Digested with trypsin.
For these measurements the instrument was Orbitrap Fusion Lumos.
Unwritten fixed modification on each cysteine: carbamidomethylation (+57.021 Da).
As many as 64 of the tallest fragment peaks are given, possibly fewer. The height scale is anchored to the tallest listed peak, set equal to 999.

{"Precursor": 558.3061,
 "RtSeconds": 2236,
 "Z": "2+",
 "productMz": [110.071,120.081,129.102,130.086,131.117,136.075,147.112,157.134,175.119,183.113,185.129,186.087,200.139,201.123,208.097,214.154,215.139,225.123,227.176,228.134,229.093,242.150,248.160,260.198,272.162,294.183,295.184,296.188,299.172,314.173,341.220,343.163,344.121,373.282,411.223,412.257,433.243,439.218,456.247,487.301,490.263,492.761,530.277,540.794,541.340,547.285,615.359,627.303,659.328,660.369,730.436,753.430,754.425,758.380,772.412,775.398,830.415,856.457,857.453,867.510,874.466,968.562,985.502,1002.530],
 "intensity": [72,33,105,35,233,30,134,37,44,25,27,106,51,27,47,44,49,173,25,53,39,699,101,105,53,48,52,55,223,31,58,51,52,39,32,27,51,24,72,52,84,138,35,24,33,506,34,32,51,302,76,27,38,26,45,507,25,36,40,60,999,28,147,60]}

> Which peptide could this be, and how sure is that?
IQVDIGGGQTK
Confidence: near certain

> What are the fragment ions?
y1 at 147.112 | y2 at 248.160 | y4 at 433.243 | y5 at 490.263 | y6 at 547.285 | y7 at 660.369 | y8 at 775.398 | y9 at 874.466 | y10 at 1002.530 | b2 at 242.150 | b3 at 341.220 | b4 at 456.247 | y1-H2O at 129.102 | y1-NH3 at 130.086 | y8-NH3 at 758.380 | y9-H2O at 856.457 | y10-NH3 at 985.502 | y10-H2O 2+ at 492.761 | b2-NH3 at 225.123 | b4-NH3 at 439.218 | a2 at 214.154 | internal GQ at 186.087 | internal QV-CO at 200.139 | internal QV at 228.134 | internal QVD at 343.163

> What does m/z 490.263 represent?
That's y5 at m/z 490.263, in other words the last 5 residues (GGQTK), charge 1+.

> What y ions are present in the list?
y1, y2, y4, y5, y6, y7, y8, y9 and y10.

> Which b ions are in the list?
b2, b3 and b4.